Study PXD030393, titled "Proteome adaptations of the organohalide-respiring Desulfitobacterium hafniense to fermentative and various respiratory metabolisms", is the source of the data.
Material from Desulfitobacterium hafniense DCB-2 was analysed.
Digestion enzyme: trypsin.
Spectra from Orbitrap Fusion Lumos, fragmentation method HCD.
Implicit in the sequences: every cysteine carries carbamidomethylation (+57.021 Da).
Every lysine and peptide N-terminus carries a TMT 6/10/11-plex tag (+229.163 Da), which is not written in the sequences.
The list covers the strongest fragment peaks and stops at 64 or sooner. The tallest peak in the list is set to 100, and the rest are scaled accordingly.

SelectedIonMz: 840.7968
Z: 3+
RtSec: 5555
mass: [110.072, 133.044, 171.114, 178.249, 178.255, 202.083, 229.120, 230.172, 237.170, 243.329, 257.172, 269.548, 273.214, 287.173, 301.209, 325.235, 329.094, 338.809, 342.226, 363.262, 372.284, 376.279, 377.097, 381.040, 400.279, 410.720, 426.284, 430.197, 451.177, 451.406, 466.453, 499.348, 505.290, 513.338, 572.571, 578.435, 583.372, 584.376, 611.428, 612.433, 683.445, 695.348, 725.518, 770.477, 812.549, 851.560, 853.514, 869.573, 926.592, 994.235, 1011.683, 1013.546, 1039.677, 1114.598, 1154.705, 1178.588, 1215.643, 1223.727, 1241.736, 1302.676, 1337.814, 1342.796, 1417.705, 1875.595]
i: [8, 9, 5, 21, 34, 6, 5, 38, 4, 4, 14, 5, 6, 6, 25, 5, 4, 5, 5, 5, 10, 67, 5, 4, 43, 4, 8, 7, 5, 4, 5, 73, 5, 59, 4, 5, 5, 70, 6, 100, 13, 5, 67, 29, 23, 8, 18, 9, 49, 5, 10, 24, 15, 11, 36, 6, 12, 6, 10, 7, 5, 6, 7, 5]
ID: AVVLLSGGLDSTTCM[Oxidation]SVAHK (prob. 99%)
Theoretical neutral mass: 2519.3493 Da
Bonds covered: 17 of 19
Protein: 7-cyano-7-deazaguanine synthase (queC, B8G1I4)
Taxon: Desulfitobacterium hafniense
Observed mass: 2519.369 Da
Residues the ladder does not order: T13-M15
Matched peaks: y1 376.279, y2 513.338, y2^2 257.172, y3 584.376, y4 683.445, y4^2 342.226, y5 770.477, y8 1178.588, b1 301.209, b2 400.279, b3 499.348, b4 612.433, b5 725.518, b6 812.549, b7 869.573, b8 926.592, b9 1039.677, b10 1154.705, b11 1241.736, b12 1342.796, y6-CH4SO 853.514, y7-CH4SO 1013.546, y8-CH4SO 1114.598, y9-CH4SO 1215.643, y10-CH4SO 1302.676, y11-CH4SO 1417.705, b7-H2O 851.560, b11-H2O 1223.727, a1 273.214, a2 372.284, a9 1011.683, int(GL) 171.114, int(SGG) 202.083, int(LD) 229.120, imm(H) 110.072, imm(C(cam)) 133.044, intact tag 230.172